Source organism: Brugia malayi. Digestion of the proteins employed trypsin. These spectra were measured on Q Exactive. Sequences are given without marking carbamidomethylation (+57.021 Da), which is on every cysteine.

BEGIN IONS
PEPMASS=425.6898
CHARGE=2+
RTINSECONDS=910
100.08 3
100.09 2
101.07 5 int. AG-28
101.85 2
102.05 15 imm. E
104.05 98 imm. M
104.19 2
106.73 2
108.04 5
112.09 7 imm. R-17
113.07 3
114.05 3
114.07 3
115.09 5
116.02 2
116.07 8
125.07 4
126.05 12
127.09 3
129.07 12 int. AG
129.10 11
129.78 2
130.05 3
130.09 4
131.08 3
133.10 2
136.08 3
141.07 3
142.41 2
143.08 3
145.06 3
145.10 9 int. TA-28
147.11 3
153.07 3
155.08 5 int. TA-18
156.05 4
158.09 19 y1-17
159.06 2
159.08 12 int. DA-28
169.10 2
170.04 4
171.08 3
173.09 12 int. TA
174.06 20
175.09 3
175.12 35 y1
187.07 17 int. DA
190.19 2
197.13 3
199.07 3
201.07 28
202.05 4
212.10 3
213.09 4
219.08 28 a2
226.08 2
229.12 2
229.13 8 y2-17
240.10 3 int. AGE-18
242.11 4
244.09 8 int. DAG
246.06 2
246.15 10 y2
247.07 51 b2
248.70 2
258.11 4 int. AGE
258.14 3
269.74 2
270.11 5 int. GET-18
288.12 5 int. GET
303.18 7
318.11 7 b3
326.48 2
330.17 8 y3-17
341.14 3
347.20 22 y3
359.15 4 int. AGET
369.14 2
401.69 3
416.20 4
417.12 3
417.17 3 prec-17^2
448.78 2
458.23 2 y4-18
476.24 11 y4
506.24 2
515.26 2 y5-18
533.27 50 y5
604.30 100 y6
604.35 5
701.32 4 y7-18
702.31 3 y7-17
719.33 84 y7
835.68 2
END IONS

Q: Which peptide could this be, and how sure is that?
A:
* MDAGETAR - 99%

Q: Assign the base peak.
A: The ion observed at m/z 604.30 is y6. It represents the last 6 residues (AGETAR), charge 1+.